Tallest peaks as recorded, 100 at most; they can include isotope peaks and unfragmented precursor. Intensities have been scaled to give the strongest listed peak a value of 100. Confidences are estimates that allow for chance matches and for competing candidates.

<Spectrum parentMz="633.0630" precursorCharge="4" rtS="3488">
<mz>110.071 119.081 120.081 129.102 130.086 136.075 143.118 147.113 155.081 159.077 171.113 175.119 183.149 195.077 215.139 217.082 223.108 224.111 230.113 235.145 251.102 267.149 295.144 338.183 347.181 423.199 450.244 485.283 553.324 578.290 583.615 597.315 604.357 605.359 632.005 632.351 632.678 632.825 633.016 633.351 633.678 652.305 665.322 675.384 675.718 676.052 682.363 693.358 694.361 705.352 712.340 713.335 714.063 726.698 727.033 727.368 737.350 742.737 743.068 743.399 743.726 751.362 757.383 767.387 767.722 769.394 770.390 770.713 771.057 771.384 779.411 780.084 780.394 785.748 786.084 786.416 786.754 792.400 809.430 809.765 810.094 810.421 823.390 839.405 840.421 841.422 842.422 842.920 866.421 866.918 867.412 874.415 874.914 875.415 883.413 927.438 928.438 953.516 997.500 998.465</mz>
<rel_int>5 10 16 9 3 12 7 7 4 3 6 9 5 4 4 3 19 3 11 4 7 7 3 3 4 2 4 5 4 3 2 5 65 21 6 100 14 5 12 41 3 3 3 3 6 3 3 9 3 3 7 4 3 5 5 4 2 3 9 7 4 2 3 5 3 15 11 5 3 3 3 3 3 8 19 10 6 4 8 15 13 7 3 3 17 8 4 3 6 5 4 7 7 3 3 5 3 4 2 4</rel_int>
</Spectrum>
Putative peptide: TQELNM(+15.99)LREQTSELASELQHR
Conf.: 90%
Close rivals: n/a
Modifications: oxidation on M6 | Chemical formula: C103H173N33O39S | Calculated mass: 2528.2289 Da | Matched intensity: 9% | Bonds covered: 6 of 20 | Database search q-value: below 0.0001 | Organism: Mus musculus | Precursor neutral mass: 2528.223 Da
Matched peaks: 110.071 is immonium H, 175.119 is y1, 230.113 is b2, 553.324 is y4, 682.363 is y5, 767.387 is y19^3, 767.722 is y19^3 M+1, 769.394 is y6, 770.390 is y6 M+1, 953.516 is y8
Probable co-eluting peptide: FFQPTEM(+15.99)ASQDFFQR/3 at m/z 632.28, with 295.144 is b2, 423.199 is b3, 450.244 is y3, 597.315 is y4, 712.340 is y5, 998.465 is y8

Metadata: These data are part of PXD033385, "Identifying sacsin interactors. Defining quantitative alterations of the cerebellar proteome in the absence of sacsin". Organisms in this study: Homo sapiens and Mus musculus. Recorded for this sample: strain: C57BL/6; material: cerebellum; genotype: Sacs knockout; extract: whole tissue lysate (8 M urea); method: Orbitrap Exploris 480. enzyme=trypsin. Fragmentation method: HCD.